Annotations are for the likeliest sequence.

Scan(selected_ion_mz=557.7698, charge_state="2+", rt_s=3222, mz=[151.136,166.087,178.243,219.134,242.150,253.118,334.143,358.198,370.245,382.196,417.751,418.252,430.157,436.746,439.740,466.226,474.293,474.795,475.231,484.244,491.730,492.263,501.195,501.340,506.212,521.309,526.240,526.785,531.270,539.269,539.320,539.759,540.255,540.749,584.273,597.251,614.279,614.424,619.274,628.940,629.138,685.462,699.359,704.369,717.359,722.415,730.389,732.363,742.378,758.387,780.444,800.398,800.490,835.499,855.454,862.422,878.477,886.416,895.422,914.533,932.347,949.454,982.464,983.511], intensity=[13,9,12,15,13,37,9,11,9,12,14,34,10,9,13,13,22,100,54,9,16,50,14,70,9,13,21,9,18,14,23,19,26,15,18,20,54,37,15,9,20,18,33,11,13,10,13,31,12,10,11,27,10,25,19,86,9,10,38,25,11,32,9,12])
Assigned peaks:
166.087 → y1
253.118 → y2
584.273 → y5
531.270 → b4
699.359 → b6
862.422 → b7
949.454 → b8
475.231 → b8++
466.226 → b8-H2O++
ID: TRWSPAYSF
Chance of being right: 98%
Molecular formula: C53H71N13O14 | Calculated monoisotopic mass: 1113.5243 Da | Precursor mass error: +0.6 ppm | Matched intensity: 22% | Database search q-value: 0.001 | Protein: Diacylglycerol lipase-beta (DAGLB, Q8NCG7) | Protein's organism: Homo sapiens | Order not shown by the fragments: T1-S4, P5-A6

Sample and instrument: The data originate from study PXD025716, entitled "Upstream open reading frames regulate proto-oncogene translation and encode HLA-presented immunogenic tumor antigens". Origin (species): Homo sapiens. Sample conditions: material: CD34-enriched hematopoietic progenitor cells from mobilized blood; clinical group: benign (no hematological malignancy); extract: HLA class I peptides (W6/32 immunoaffinity); method: nano-LC-MS/MS, Orbitrap Fusion Lumos, CID, positive. The peptides were not produced by a protease digestion step. Fragmentation was done with CID.